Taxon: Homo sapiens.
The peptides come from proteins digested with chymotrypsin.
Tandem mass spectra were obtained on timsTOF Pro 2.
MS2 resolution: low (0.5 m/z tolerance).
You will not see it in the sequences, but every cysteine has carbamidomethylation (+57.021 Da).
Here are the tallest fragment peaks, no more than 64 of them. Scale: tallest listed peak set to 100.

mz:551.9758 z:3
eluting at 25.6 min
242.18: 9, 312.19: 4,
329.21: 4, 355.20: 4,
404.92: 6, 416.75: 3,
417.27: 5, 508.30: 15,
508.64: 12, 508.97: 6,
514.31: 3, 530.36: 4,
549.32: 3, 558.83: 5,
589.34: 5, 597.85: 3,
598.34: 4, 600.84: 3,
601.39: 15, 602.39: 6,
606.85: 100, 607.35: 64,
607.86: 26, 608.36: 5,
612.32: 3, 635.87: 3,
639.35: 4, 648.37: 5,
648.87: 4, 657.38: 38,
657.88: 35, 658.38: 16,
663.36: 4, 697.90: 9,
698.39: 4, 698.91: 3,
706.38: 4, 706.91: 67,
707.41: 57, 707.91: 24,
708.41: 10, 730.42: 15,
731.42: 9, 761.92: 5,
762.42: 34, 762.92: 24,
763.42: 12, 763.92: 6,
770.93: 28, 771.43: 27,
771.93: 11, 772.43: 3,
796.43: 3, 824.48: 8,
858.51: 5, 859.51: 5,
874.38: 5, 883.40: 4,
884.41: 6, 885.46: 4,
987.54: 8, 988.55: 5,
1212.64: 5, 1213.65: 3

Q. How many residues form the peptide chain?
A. Residues: 14.

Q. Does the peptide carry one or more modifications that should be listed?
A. No, there is none to report.

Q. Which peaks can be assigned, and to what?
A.
ion	m/z
y10 2+	606.85
y12 2+	706.91
y11 2+	657.38
y13 2+	770.93
y5	601.39
y6	730.42
b13 3+ or y13-H2O 3+	508.30
y12-H2O 2+	697.90
y6 isotope	731.42
b2	242.18
y8	987.54
y5 isotope	602.39
y10	1212.64
y7	858.51
y8 isotope	988.55
y3	417.27
y4	530.36
y10 isotope	1213.65
b7	796.43

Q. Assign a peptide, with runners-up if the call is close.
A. IQVTPQEKEAIERL, firm

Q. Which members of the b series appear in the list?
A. b2 and b7.

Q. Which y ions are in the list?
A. y3, y4, y5, y6, y7, y8, y10, y11, y12 and y13.

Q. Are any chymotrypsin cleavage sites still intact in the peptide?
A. No.

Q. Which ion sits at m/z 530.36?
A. m/z 530.36 is labelled y4, which refers to the last 4 residues (IERL), charge 1+.